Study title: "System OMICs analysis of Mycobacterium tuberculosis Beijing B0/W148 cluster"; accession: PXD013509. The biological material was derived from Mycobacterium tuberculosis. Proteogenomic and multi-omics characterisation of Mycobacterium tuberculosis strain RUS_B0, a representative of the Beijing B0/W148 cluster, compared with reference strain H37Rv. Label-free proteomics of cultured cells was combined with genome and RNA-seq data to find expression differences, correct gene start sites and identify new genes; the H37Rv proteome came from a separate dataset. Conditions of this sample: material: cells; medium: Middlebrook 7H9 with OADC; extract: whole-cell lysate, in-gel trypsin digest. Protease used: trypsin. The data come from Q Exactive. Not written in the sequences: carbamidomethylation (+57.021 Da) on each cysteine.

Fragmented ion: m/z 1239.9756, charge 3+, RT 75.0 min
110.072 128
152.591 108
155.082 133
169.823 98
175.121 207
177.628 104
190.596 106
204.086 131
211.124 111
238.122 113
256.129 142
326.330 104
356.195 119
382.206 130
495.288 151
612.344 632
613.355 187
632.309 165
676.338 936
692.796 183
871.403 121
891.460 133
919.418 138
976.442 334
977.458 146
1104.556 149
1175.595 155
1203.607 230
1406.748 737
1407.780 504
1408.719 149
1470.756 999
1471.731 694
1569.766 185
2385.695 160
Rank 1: AMTSAGLIDIAPHQISSVAANVVPGLNLGAGDPM(ox)SGLR as its M+1 isotope
Est. probability: 60%
Measured neutral mass: 3716.905 Da (M+1 peak)
Assignments: 110.072 immonium H, 175.121 y1, 382.206 int. PGLN, 495.288 int. PGLNL, 612.344 y6-CH4SO, 632.309 b7, 676.338 y6, 919.418 y9, 976.442 y10, 1470.756 y15